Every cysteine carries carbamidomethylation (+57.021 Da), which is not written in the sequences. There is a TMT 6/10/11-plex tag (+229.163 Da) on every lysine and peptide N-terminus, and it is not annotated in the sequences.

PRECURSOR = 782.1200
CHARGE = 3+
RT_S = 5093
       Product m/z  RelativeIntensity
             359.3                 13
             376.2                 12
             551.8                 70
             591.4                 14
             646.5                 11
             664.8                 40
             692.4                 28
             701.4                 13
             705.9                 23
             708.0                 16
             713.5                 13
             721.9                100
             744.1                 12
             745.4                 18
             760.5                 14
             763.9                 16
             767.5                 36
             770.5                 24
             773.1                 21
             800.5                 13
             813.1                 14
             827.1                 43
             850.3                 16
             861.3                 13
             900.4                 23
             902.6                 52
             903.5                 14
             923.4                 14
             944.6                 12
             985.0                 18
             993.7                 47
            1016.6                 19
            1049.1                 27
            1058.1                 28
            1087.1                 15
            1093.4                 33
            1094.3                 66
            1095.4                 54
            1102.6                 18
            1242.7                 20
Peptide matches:
* EWTVKPENPLTSQK (0.99)
Modified residues: only the fixed ones
Molecular formula: C98[13C]12H177N22[15N]3O30
Calculated mass: 2343.3407 Da
From protein: Arf-GAP with Rho-GAP domain, ANK repeat and PH domain-containing protein 3 (ARAP3, Q8WWN8)
Neutral mass: 2343.338 Da
Order taken from the database: P6-E7, S12-Q13
Ions assigned: 359.3: b1 or y1-NH3, 376.2: y1, 551.8: b5 2+, 591.4: y3, 646.5: b3, 664.8: b7 2+, 692.4: y4, 721.9: b8 2+, 745.4: b4, 770.5: b9 2+, 800.5: y10 2+, 827.1: b10 2+, 850.3: y11 2+, 900.4: y12 2+, 902.6: y6, 903.5: y6 isotope, 993.7: y13 2+, 1016.6: y7, 1102.6: b5, 1242.7: y9

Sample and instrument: The biological source of the sample is Homo sapiens. The sample: fraction: 18. Proteolytic enzyme: trypsin. The peptide ions were fragmented by CID; the mass spectrometer was Orbitrap Fusion Lumos. The fragment scans are low resolution (about ±0.5 m/z).